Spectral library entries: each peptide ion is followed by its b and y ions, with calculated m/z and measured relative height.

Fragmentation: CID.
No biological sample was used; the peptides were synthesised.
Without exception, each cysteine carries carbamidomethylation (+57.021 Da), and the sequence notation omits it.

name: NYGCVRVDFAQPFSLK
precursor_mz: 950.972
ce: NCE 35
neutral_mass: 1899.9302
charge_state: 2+
1754.832|600 = b15
1641.748|400 = b14
1623.831|300 = y14
1554.716|1100 = b13
1407.647|200 = b12
1406.779|100 = y12
1310.595|10000 = b11
1307.711|500 = y11
1182.536|1801 = b10
1151.609|300 = y10
1111.499|600 = b9
1052.541|600 = y9
964.431|3201 = b8
937.514|3301 = y8
893.951|600 = y15++
877.920|600 = b15++
849.404|600 = b7
821.378|700 = b14++
812.419|1600 = y14++
790.446|500 = y7
783.909|300 = y13++
777.862|400 = b13++
750.335|600 = b6
719.409|200 = y6
704.327|500 = b12++
655.801|300 = b11++
654.359|200 = y11++
594.234|100 = b5
591.350|4700 = y5
576.308|200 = y10++
556.253|200 = b9++
494.297|300 = y4
347.229|600 = y3

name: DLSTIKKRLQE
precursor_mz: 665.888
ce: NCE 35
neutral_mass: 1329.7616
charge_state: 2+
1183.716|100 = b10
1102.658|800 = y9
1055.657|800 = b9
1015.626|1200 = y8
942.573|800 = b8
914.578|2000 = y7
801.494|6899 = y6
786.472|900 = b7
673.399|4900 = y5
658.377|200 = b6
608.375|10000 = y10++
592.362|6499 = b10++
551.833|5801 = y9++
545.304|3601 = y4
530.282|500 = b5
528.332|500 = b9++
508.317|1899 = y8++
471.790|100 = b8++
457.793|700 = y7++
417.198|600 = b4
401.251|600 = y6++
389.203|200 = y3
316.150|400 = b3
276.119|200 = y2
229.118|1100 = b2

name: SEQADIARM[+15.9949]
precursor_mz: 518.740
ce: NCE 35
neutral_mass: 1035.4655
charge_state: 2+
871.427|5098 = b8
820.398|3999 = y7
715.326|2100 = b7
692.340|7100 = y6
644.289|3401 = b6
621.302|5498 = y5
531.205|1500 = b5
506.276|3301 = y4
475.224|500 = y8++
436.217|1100 = b8++
416.178|2900 = b4
410.703|10000 = y7++
393.191|8301 = y3
345.140|2300 = b3
322.154|3999 = y2
311.155|200 = y5++
217.082|2100 = b2
166.053|2300 = y1

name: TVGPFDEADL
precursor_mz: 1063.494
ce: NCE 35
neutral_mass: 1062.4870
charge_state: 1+
932.400|3401 = b9
863.378|10000 = y8
817.373|1200 = b8
806.357|1600 = y7
746.336|800 = b7
617.293|1000 = b6
502.266|200 = b5

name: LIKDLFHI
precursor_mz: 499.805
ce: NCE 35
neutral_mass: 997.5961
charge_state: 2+
885.519|800 = y7
867.509|700 = b7
772.435|9600 = y6
730.450|1400 = b6
644.340|3899 = y5
583.381|600 = b5
529.313|1100 = y4
470.297|1100 = b4
443.263|7700 = y7++
434.258|10000 = b7++
416.229|1000 = y3
386.721|9800 = y6++
355.270|300 = b3
269.161|1400 = y2
227.175|2100 = b2